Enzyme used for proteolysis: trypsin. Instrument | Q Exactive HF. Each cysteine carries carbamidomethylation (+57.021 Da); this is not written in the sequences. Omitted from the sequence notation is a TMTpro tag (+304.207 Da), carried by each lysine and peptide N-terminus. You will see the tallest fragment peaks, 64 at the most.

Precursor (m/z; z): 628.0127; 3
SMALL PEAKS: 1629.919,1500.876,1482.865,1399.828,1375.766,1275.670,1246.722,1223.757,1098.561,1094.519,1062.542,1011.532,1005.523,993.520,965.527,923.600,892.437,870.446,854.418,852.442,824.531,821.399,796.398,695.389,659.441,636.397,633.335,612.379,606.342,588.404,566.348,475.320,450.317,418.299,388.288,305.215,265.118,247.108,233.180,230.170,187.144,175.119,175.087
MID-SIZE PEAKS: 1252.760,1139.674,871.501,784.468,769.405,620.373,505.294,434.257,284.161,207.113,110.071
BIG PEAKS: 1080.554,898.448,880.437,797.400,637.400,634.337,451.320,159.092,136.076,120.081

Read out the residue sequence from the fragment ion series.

Neutral precursor mass: 1881.016 Da, from m/z 628.0127 at charge 3+.

y ions read from the C-terminal end; the starting point is water plus a proton (19.018):
y1 451.320: +432.302 = K(+304.21)
y2 637.400: +186.080 = W
y3 784.468: +147.068 = F
y4 871.501: +87.033 = S
What remains between the final y ion and the whole peptide (MH+)? 1010.52 = an unread stretch

Stepping through the b ions from the N-terminus, beginning from a proton (1.007):
b1 434.257: +433.250 = E with the terminal +304.21
b2 505.294: +71.037 = A
b3 634.337: +129.043 = E
b4 797.400: +163.063 = Y
b5 898.448: +101.048 = T
b6 1011.532: +113.084 = L/I
b7 1098.561: +87.029 = S
How far from the last b ion to MH+ minus water? 765.45 = an unread stretch

This spectrum was matched to EAEYTLSFWK, which has a computed mass of 1881.017 Da. Note that the steps do not separate L from I.

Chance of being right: 0.99
What each peak is: 634.337 b3; 637.400 y2; 451.320 y1; 797.400 b4; 120.081 Imm-F; 898.448 b5; 880.437 b5-H2O; 136.076 Imm-Y; 1080.554 b7-H2O; 159.092 Imm-W; 871.501 y4; 784.468 y3; 620.373 y2-NH3; 505.294 b2; 434.257 b1; 769.405 a4; 1098.561 b7; 305.215 intact tag; 1011.532 b6; 247.108 int. YT-H2O; 606.342 a3; 993.520 b6-H2O; 265.118 int. YT